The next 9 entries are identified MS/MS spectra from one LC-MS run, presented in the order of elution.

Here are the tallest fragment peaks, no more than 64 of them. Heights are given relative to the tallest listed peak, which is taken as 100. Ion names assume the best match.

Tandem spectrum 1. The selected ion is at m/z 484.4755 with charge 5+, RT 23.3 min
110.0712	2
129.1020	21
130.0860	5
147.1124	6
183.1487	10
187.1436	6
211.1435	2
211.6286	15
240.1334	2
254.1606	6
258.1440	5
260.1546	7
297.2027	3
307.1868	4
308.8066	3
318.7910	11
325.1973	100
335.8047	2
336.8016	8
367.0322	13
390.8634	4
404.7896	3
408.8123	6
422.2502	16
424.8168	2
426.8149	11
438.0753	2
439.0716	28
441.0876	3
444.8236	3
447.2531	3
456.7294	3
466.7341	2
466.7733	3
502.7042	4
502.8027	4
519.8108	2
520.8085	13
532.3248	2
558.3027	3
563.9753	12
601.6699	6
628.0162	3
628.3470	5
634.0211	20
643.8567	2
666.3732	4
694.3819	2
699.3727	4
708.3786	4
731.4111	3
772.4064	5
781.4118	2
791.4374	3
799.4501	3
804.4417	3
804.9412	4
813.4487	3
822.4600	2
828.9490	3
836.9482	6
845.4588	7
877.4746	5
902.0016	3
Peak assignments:
m/z 147.1124: y1
m/z 447.2531: y4
m/z 845.4588: y17²⁺
m/z 563.9753: y17³⁺
m/z 902.0016: y18²⁺
m/z 601.6699: y18³⁺
m/z 634.0211: y19³⁺
m/z 666.3732: y20³⁺
m/z 254.1606: b2
m/z 325.1973: b3
m/z 422.2502: b4
m/z 211.6286: b4²⁺
m/z 260.1546: b5²⁺
m/z 129.1020: y1-H2O
m/z 130.0860: y1-NH3
m/z 258.1440: y2-NH3
m/z 836.9482: y17-NH3²⁺
m/z 307.1868: b3-H2O
m/z 799.4501: b8-NH3
m/z 297.2027: a3
m/z 183.1487: int. PI-CO
m/z 211.1435: int. PI
Proposed sequence: RPAPPPISGGGYRARPAKAAATQK (90%)
Elemental formula: C106H176N36O29; Explained intensity: 57%; Species: Homo sapiens; Precursor neutral mass: 2417.341 Da

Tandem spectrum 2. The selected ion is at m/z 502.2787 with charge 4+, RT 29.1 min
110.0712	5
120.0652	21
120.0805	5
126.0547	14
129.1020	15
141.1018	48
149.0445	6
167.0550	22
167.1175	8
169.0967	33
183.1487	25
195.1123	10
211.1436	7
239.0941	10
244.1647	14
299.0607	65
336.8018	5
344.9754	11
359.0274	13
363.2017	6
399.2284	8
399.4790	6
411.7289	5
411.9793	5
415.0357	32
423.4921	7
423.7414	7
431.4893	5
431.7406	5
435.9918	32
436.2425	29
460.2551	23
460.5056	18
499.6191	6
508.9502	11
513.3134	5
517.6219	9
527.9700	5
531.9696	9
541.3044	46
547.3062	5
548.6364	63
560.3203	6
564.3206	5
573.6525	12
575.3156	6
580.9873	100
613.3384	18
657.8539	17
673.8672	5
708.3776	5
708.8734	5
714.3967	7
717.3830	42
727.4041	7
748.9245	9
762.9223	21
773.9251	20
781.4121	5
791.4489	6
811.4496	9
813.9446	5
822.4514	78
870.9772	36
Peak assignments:
m/z 120.0652: y1
m/z 673.8672: y14²⁺
m/z 773.9251: y16²⁺
m/z 822.4514: y17²⁺
m/z 548.6364: y17³⁺
m/z 870.9772: y18²⁺
m/z 580.9873: y18³⁺
m/z 435.9918: y18⁴⁺
m/z 613.3384: y19³⁺
m/z 169.0967: b2
m/z 363.2017: b4
m/z 460.2551: b5
m/z 708.3776: y15-H2O²⁺
m/z 708.8734: y15-NH3²⁺
m/z 813.9446: y17-NH3²⁺
m/z 141.1018: a2
m/z 167.1175: int. PP-CO
m/z 183.1487: int. PI-CO
m/z 195.1123: int. PP
m/z 211.1436: int. PI
m/z 547.3062: int. YRAR
m/z 436.2425: y18⁴⁺ 13C
Proposed sequence: PAPPPISGGGYRARPAKAAAT (90%)
Elemental formula: C89H144N28O25; Explained intensity: 53%; Species: Homo sapiens; Precursor neutral mass: 2005.086 Da

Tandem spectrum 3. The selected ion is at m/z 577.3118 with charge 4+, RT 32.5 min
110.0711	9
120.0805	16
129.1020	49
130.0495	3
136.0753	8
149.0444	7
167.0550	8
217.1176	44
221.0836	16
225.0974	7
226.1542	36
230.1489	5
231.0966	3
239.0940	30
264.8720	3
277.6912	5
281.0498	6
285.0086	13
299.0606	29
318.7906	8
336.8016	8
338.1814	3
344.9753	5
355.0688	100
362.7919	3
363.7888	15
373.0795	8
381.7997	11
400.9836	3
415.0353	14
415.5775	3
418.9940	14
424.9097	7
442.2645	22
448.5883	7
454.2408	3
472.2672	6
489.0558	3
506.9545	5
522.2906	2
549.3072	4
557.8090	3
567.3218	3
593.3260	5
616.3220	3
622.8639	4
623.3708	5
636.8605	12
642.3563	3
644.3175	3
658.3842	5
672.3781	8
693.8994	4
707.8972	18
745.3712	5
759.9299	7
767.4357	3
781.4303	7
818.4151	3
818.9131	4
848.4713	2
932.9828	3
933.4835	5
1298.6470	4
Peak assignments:
m/z 217.1176: y2
m/z 442.2645: y4
m/z 644.3175: y6
m/z 745.3712: y7
m/z 230.1489: b2
m/z 454.2408: b4
m/z 567.3218: b5
m/z 636.8605: b11²⁺
m/z 424.9097: b11³⁺
m/z 672.3781: b12²⁺
m/z 448.5883: b12³⁺
m/z 707.8972: b13²⁺
m/z 472.2672: b13³⁺
m/z 781.4303: b14²⁺
m/z 932.9828: b17²⁺
m/z 549.3072: b5-H2O
m/z 338.1814: int. SHI
m/z 110.0711: immonium H
m/z 120.0805: immonium F
m/z 933.4835: b17²⁺ 13C
Proposed sequence: TKSHIEIIRGHAAFTSDPKPT (98%)
Elemental formula: C102H164N30O31; Explained intensity: 29%; Species: Homo sapiens; Precursor neutral mass: 2305.218 Da

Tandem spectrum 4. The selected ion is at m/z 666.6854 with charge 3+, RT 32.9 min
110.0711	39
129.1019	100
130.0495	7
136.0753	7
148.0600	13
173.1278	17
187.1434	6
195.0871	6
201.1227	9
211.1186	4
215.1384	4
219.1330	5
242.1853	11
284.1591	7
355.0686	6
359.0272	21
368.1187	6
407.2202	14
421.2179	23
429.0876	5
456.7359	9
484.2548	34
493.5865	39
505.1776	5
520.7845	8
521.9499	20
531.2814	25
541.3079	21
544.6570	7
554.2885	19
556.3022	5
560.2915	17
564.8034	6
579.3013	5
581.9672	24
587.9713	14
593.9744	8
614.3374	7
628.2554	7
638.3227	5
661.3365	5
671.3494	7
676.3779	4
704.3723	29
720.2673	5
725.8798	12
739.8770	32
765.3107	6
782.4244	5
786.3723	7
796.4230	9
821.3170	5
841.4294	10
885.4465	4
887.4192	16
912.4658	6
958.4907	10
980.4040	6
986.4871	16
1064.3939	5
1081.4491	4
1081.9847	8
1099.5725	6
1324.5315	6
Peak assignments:
m/z 219.1330: y2
m/z 958.4907: y9
m/z 541.3079: b5
m/z 704.3723: b6
m/z 841.4294: b7
m/z 421.2179: b7²⁺
m/z 912.4658: b8
m/z 456.7359: b8²⁺
m/z 520.7845: b9²⁺
m/z 556.3022: b10²⁺
m/z 671.3494: b12²⁺
m/z 739.8770: b13²⁺
m/z 796.4230: b14²⁺
m/z 201.1227: y2-H2O
m/z 211.1186: b2-NH3
m/z 676.3779: a6
m/z 110.0711: immonium H
m/z 136.0753: immonium Y
Proposed sequence: ARLAEYHAKATEHLSTLS (99%)
Elemental formula: C87H140N26O28; Explained intensity: 29%; Species: Homo sapiens; Precursor neutral mass: 1997.034 Da
Probably mixed in: IKTVETRDGQVINETSQHHDDLE (4+), giving y1 148.0600, b2 242.1853, y5 628.2554, y6 765.3107, y8 980.4040, y9 1081.4491, y11 1324.5315

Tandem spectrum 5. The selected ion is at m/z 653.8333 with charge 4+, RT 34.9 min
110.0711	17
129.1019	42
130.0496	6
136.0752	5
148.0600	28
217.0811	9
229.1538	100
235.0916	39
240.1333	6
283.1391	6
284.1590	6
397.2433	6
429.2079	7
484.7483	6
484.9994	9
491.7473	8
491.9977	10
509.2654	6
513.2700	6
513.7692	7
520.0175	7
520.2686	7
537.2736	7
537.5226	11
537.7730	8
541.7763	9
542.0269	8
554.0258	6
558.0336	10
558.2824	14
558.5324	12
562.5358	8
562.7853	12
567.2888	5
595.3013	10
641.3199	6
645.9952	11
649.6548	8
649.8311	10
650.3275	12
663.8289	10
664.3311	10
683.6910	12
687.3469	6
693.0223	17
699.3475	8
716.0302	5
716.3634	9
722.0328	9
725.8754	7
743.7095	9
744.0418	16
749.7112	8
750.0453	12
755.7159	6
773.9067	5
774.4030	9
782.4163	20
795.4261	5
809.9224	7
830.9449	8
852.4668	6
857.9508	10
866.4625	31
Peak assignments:
m/z 148.0600: y1
m/z 235.0916: y2
m/z 429.2079: b4
m/z 513.7692: b10²⁺
m/z 595.3013: b11²⁺
m/z 663.8289: b12²⁺
m/z 699.3475: b13²⁺
m/z 509.2654: b14³⁺
m/z 693.0223: b19³⁺
m/z 722.0328: b20³⁺
m/z 755.7159: b21³⁺
m/z 130.0496: y1-H2O
m/z 217.0811: y2-H2O
m/z 240.1333: b2-H2O
m/z 110.0711: immonium H
m/z 136.0752: immonium Y
m/z 664.3311: b12²⁺ 13C
Proposed sequence: KENGGARLAEYHAKATEHLSTLSE (90%)
Elemental formula: C111H178N34O39; Explained intensity: 26%; Species: Homo sapiens; Precursor neutral mass: 2611.304 Da

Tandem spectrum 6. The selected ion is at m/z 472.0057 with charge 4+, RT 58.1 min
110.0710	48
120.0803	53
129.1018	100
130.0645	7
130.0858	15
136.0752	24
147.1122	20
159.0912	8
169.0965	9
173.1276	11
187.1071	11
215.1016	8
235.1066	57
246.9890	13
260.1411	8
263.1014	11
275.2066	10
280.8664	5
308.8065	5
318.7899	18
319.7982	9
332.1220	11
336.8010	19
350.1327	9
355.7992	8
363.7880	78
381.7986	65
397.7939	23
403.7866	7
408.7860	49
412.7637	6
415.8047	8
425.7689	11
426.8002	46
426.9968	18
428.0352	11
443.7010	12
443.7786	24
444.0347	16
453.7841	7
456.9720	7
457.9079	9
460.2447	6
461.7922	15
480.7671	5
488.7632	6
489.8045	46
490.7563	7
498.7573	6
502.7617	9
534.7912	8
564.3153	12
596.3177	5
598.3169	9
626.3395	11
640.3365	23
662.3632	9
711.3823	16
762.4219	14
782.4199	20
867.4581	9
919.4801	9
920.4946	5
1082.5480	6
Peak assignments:
m/z 147.1122: y1
m/z 275.2066: y2
m/z 564.3153: y5
m/z 711.3823: y6
m/z 782.4199: y7
m/z 919.4801: y8
m/z 460.2447: y8²⁺
m/z 1082.5480: y9
m/z 598.3169: y10²⁺
m/z 662.3632: y11²⁺
m/z 762.4219: y13²⁺
m/z 215.1016: b2
m/z 129.1018: y1-H2O
m/z 130.0858: y1-NH3
m/z 187.1071: a2
m/z 332.1220: int. DFS-H2O
m/z 350.1327: int. DFS
m/z 110.0710: immonium H
m/z 120.0803: immonium F
m/z 136.0752: immonium Y
Proposed sequence: VDFSLKLYHAFSAMKK (99%)
Elemental formula: C89H137N21O22S; Explained intensity: 35%; Species: Homo sapiens; Precursor neutral mass: 1883.994 Da

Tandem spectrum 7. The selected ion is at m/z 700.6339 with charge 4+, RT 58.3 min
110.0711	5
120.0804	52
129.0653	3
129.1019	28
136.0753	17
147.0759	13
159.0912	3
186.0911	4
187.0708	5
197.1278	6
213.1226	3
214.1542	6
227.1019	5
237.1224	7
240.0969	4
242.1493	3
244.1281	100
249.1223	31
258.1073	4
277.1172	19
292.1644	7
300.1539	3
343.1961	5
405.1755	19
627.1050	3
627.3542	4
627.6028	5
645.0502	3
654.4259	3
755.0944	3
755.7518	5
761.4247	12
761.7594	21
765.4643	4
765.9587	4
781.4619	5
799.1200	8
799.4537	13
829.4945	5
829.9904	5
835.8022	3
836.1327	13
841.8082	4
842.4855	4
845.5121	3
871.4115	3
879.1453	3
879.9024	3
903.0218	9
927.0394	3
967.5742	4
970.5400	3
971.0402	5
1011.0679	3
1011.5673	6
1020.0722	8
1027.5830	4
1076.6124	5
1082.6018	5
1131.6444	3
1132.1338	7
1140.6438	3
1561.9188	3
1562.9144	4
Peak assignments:
m/z 147.0759: y1
m/z 244.1281: y2
m/z 343.1961: y3
m/z 765.4643: y13²⁺
m/z 829.4945: y14²⁺
m/z 903.0218: y15²⁺
m/z 645.0502: y16³⁺
m/z 761.4247: y19³⁺
m/z 799.1200: y20³⁺
m/z 841.8082: y21³⁺
m/z 277.1172: b2
m/z 405.1755: b3
m/z 129.0653: y1-H2O
m/z 227.1019: y2-NH3
m/z 249.1223: a2
m/z 187.0708: int. GE
m/z 197.1278: int. VP
m/z 214.1542: int. QL-CO
m/z 240.0969: int. EQ-H2O
m/z 242.1493: int. QL
m/z 258.1073: int. EQ
m/z 292.1644: int. YK
m/z 300.1539: int. LGE
m/z 120.0804: immonium F
m/z 136.0753: immonium Y
m/z 761.7594: y19³⁺ 13C
m/z 799.4537: y20³⁺ 13C
m/z 829.9904: y14²⁺ 13C
Proposed sequence: FEQLGEYKFQNALLVRYTKKVPQ (90%)
Elemental formula: C131H203N33O35; Explained intensity: 68%; Species: Homo sapiens; Precursor neutral mass: 2798.506 Da

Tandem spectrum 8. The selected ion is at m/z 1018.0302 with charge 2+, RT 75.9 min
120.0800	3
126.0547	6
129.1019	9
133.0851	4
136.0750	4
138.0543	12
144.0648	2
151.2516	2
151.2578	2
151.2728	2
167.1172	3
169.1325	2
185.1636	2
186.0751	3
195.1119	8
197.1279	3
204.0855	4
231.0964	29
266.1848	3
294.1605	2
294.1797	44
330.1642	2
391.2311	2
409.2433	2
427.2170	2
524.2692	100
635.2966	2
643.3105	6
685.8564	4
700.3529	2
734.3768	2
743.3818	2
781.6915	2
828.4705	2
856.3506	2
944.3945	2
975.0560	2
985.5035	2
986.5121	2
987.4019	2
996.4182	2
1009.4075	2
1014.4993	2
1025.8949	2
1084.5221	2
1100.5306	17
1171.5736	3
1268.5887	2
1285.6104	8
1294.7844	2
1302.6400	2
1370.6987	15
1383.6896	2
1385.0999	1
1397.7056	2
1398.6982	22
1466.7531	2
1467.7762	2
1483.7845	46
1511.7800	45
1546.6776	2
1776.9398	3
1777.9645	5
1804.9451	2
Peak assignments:
m/z 231.0964: y2
m/z 330.1642: y3
m/z 427.2170: y4
m/z 524.2692: y5
m/z 743.3818: b7
m/z 985.5035: b9
m/z 1100.5306: b10
m/z 1171.5736: b11
m/z 1285.6104: b12
m/z 643.3105: b12²⁺
m/z 1398.6982: b13
m/z 1511.7800: b14
m/z 1804.9451: b17
m/z 1268.5887: b12-NH3
m/z 1370.6987: a13
m/z 1483.7845: a14
m/z 167.1172: int. PP-CO
m/z 169.1325: int. PV-CO
m/z 195.1119: int. PP
m/z 197.1279: int. PV
m/z 294.1797: int. PPV
m/z 391.2311: int. PPVP
m/z 120.0800: immonium F
Proposed sequence: PSSPAFRIEDANLIPPVPD (99%)
Elemental formula: C92H143N23O29; Explained intensity: 77%; Species: Homo sapiens; Precursor neutral mass: 2034.046 Da

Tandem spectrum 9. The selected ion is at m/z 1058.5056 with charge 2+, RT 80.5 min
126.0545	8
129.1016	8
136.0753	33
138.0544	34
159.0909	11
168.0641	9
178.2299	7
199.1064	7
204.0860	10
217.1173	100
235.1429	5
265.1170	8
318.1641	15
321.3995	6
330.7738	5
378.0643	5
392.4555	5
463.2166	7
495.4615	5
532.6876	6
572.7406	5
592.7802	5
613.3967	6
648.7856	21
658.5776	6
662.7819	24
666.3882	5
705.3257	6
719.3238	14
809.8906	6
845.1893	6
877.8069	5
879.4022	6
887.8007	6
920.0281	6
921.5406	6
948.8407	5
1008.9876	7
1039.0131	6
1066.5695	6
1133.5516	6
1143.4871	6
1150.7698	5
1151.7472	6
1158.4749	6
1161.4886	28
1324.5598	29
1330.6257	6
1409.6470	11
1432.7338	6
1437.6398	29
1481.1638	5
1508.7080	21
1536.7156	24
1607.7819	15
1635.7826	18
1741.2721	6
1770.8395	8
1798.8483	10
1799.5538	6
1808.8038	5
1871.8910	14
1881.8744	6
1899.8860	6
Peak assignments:
m/z 217.1173: y2
m/z 318.1641: y3
m/z 1161.4886: b9
m/z 1324.5598: b10
m/z 662.7819: b10²⁺
m/z 1437.6398: b11
m/z 719.3238: b11²⁺
m/z 1536.7156: b12
m/z 1635.7826: b13
m/z 1798.8483: b14
m/z 1899.8860: b15
m/z 199.1064: y2-H2O
m/z 463.2166: y4-H2O
m/z 1143.4871: b9-H2O
m/z 572.7406: b9-NH3²⁺
m/z 1881.8744: b15-H2O
m/z 1409.6470: a11
m/z 1508.7080: a12
m/z 1607.7819: a13
m/z 1770.8395: a14
m/z 1871.8910: a15
m/z 265.1170: int. YT
m/z 136.0753: immonium Y
m/z 159.0909: immonium W
Proposed sequence: WDNEMRVTEYLVVYTPT (90%)
Elemental formula: C96H142N22O30S; Explained intensity: 61%; Species: Homo sapiens; Precursor neutral mass: 2114.997 Da

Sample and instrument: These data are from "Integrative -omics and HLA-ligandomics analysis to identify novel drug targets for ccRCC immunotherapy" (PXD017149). Species sampled: Homo sapiens. HLA ligandomics of clear cell renal cell carcinoma tumors, paired non-tumor kidney tissue and benign tissues was used to find tumor-exclusive HLA-presented peptides. These were intersected with ccRCC-enriched pathway genes from transcriptomics to propose immunotherapy targets. HLA class I (W6/32) and class II (Tü39, L243) peptide complexes immunoaffinity purified from tissue; peptides analysed by reversed-phase nanoLC-MS/MS on LTQ Orbitrap, five technical replicates per sample; Proteome Discoverer search, unspecific cleavage, 5% FDR. Protease digestion: not performed. Spectra from LTQ Orbitrap, fragmentation method HCD.